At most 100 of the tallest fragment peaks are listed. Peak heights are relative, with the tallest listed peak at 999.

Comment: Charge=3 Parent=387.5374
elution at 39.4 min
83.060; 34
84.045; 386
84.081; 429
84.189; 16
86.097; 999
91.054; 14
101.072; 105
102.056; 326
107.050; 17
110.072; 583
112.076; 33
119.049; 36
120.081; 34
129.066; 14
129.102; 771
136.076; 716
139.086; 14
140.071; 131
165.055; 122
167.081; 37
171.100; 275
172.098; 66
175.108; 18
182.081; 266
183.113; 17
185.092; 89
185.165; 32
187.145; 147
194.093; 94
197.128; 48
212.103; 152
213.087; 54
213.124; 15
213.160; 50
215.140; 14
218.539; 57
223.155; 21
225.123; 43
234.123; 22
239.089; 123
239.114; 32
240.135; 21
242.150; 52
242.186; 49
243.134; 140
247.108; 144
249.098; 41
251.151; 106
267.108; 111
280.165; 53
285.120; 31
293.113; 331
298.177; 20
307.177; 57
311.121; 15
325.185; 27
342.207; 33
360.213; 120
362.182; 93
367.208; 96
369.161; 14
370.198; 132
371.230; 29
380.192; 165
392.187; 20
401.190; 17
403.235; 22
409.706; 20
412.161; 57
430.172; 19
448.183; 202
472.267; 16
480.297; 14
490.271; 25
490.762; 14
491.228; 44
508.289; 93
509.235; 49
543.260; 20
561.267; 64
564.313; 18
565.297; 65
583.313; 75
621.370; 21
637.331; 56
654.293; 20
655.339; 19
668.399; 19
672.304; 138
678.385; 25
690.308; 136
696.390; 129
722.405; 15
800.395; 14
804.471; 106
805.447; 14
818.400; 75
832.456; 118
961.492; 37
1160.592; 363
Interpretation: QTIKEIHEY
ID confidence: secure
Runners-up: nothing close
Modifications: none; Mass error: +2.6 ppm; Intensity explained: 65%; Backbone bonds with an ion: 6 of 8; Taxon: Homo sapiens; Measured neutral mass: 1159.590 Da; Residues whose order the peaks leave open: Q1-I3
Fragment ions: y1 182.081, y2 311.121, y3 448.183, y4 561.267, y5 690.308, y6 818.400, y6^2 409.706, b8^2 490.271, y2-H2O 293.113, y3-H2O 430.172, y4-H2O 543.260, y5-H2O 672.304, y6-H2O 800.395, y6-NH3^2 401.190, b2-H2O 212.103, b2-NH3 213.087, b3-H2O 325.185, b5-NH3 583.313, b6-NH3 696.390, a1 101.072, precursor 1160.592, int(TI-CO) 187.145, int(TI-H2O) 197.128, int(TI) 215.140, int(IH-CO) 223.155, int(EI-H2O) 225.123, int(HE-CO) 239.114, int(IK) 242.186, int(EI) 243.134, int(HE-H2O) 249.098, int(IH) 251.151, int(HE) 267.108, int(EIH-H2O) 362.182, int(IKE) 371.230, int(EIH) 380.192, int(KEIH) 508.289, int(EIHE) 509.235, Imm-E-H2O 84.045, Imm-K-NH3 84.081, Imm-L/I 86.097, Imm-E 102.056, Imm-H 110.072, Imm-Y 136.076

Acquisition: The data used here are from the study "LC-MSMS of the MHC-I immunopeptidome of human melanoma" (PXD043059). Sampled organism(s): Homo sapiens. Conditions of this sample: extract: MHC class I immunoprecipitated peptides. The peptides were measured without protease digestion. Data were collected on orbitrap.